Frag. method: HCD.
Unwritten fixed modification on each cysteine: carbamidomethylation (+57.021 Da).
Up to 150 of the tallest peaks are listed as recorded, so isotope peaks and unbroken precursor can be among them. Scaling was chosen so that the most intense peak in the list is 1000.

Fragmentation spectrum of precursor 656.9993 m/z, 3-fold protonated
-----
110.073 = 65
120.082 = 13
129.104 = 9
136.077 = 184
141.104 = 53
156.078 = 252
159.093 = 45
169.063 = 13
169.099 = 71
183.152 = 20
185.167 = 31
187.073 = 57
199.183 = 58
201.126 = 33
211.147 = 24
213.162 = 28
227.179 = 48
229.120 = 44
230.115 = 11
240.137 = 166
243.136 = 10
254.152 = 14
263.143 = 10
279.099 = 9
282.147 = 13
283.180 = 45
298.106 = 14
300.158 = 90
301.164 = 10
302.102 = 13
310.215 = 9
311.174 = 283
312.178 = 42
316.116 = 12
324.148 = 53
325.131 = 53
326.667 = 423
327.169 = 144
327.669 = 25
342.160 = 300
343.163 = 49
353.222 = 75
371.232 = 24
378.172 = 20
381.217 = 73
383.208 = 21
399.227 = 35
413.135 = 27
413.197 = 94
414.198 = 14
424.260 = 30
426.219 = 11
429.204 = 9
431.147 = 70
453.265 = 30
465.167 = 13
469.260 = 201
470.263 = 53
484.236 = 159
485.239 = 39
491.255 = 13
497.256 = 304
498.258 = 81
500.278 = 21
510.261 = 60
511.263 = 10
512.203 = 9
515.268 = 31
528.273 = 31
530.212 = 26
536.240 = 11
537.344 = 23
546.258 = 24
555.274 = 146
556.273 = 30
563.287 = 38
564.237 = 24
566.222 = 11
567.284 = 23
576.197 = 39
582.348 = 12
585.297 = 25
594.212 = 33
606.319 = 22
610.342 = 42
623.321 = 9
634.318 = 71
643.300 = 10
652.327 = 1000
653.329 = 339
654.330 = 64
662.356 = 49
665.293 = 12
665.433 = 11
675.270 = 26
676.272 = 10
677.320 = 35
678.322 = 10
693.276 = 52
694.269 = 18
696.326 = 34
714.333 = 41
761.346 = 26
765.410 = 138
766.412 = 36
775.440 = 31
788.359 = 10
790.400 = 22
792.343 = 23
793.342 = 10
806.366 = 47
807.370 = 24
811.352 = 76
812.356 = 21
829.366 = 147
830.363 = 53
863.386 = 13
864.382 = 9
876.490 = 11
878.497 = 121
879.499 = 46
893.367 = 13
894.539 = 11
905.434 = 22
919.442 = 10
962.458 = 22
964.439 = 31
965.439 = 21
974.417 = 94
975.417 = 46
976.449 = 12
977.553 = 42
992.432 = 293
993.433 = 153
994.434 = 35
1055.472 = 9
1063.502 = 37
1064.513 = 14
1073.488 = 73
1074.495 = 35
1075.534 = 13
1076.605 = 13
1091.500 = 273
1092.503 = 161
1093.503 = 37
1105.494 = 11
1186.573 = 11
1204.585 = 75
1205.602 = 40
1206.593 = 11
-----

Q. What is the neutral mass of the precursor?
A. A neutral mass of 1967.976 Da follows from (m/z − 1.00728) × 3.

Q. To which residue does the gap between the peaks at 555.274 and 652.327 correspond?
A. Gap 97.053: proline (P), residue mass 97.053.

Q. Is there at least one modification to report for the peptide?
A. None to report.

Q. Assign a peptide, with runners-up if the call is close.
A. EGLVEGEDYVLLPAAAWH (confidence 99%)

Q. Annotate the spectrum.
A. 156.078 = y1, 342.160 = y2, 413.197 = y3, 484.236 = y4, 555.274 = y5, 652.327 = y6, 326.667 = y6 2+, 765.410 = y7, 383.208 = y7 2+, 878.497 = y8, 187.073 = b2, 300.158 = b3, 399.227 = b4, 528.273 = b5, 585.297 = b6, 714.333 = b7, 829.366 = b8, 992.432 = b9, 1091.500 = b10, 1204.585 = b11, 324.148 = y2-H2O, 169.063 = b2-H2O, 282.147 = b3-H2O, 381.217 = b4-H2O, 510.261 = b5-H2O, 567.284 = b6-H2O, 696.326 = b7-H2O, 811.352 = b8-H2O, 974.417 = b9-H2O, 1073.488 = b10-H2O, 1186.573 = b11-H2O, 371.232 = a4, 500.278 = a5, 964.439 = a9, 1063.502 = a10, 141.104 = int PA-CO, 169.099 = int PA, 183.152 = int LP-CO, 185.167 = int LV-CO, 199.183 = int LL-CO, 201.126 = int VE-CO, 211.147 = int LP, 213.162 = int LV, 227.179 = int LL, 229.120 = int VE, 240.137 = int PAA, 263.143 = int YV, 279.099 = int DY, 298.106 = int EGE-H2O, 302.102 = int GED, 311.174 = int PAAA, 316.116 = int EGE, 353.222 = int LPAA, 378.172 = int DYV, 431.147 = int EGED, 465.167 = int GEDY, 491.255 = int DYVL, 497.256 = int PAAAW, 110.073 = immonium H, 136.077 = immonium Y, 159.093 = immonium W, 301.164 = b3 iso1, 312.178 = int PAAA iso1, 327.169 = y6 2+ iso1, 327.669 = y6 2+ iso2, 343.163 = y2 iso1, 414.198 = y3 iso1, 485.239 = y4 iso1, 498.258 = int PAAAW iso1, 511.263 = b5-H2O iso1, 556.273 = y5 iso1, 653.329 = y6 iso1, 654.330 = y6 iso2, 766.412 = y7 iso1, 812.356 = b8-H2O iso1, 830.363 = b8 iso1, 879.499 = y8 iso1, 965.439 = a9 iso1, 975.417 = b9-H2O iso1, 993.433 = b9 iso1, 994.434 = b9 iso2, 1064.513 = a10 iso1, 1074.495 = b10-H2O iso1, 1092.503 = b10 iso1, 1093.503 = b10 iso2

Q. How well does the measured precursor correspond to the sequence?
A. theoretical_mz=656.9949; error=+6.7 ppm.

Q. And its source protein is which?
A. Ubiquitin carboxyl-terminal hydrolase 11 (USP11, P51784), residues 147 to 164.

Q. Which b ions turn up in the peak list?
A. b2, b3, b4, b5, b6, b7, b8, b9, b10 and b11.

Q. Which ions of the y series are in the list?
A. y1, y2, y3, y4, y5, y6, y7 and y8.